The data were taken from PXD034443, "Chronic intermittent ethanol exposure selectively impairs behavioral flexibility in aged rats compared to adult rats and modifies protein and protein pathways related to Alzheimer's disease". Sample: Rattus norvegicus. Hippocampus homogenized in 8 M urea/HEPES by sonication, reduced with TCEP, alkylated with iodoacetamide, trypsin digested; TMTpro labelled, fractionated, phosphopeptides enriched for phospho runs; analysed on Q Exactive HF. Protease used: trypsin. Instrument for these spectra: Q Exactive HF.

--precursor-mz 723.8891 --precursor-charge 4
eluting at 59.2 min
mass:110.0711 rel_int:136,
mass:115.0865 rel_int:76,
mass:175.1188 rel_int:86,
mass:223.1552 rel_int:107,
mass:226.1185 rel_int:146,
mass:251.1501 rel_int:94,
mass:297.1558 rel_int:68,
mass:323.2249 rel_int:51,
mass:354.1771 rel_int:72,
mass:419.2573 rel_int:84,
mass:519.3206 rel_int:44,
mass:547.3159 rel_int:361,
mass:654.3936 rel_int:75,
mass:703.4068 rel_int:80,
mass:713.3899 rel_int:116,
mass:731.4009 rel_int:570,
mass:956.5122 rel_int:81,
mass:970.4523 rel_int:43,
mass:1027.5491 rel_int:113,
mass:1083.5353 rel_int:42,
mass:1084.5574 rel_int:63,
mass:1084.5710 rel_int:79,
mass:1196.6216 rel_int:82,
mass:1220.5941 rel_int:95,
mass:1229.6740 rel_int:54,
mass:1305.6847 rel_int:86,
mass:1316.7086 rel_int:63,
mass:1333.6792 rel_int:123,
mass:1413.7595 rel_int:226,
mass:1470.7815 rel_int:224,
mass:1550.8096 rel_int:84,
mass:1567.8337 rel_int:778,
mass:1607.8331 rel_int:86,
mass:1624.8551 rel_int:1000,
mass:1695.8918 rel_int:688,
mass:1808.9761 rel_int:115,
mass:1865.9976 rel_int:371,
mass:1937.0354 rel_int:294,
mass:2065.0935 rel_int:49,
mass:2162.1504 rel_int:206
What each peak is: 175.12 (y1 +R) | 654.39 (y6) | 1229.67 (y12) | 1316.71 (y13 +S) | 1413.76 (y14 +P) | 1470.78 (y15 +G) | 1567.83 (y16 +P) | 1624.86 (y17 +G) | 1695.89 (y18 +A) | 1808.98 (y19 +L) | 1866.00 (y20 +G) | 1937.04 (y21 +A) | 2065.09 (y22 +Q) | 2162.15 (y23 +P) | 419.26 (b1 +(+304.21)-N) | 547.32 (b2 +Q) | 731.40 (b4 +PS) | 956.51 (b6 +PQ) | 1027.55 (b7 +A) | 1084.57 (b8 +G) | 1550.81 (y16-17) | 1607.83 (y17-17) | 713.39 (b4-18) | 519.32 (a2) | 703.41 (a4) | 226.12 (int(QP)) | 297.16 (int(PQA)) | 354.18 (int(PQAG))
Proposed peptide: (+304.21)-NQPSPQAGLAGPGPSGYGAARPTIPAR [very high, 99%]
Mods: a TMTpro tag on the N-terminus
Mass error: -1.9 ppm
Cleavages seen: 16 of 26
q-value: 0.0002
Source protein: Synaptojanin-1 (Synj1, Q62910)
Species: Rattus norvegicus
Measured neutral mass: 2891.527 Da
Order taken from the database: P3-S4, G16-R21, P22-A26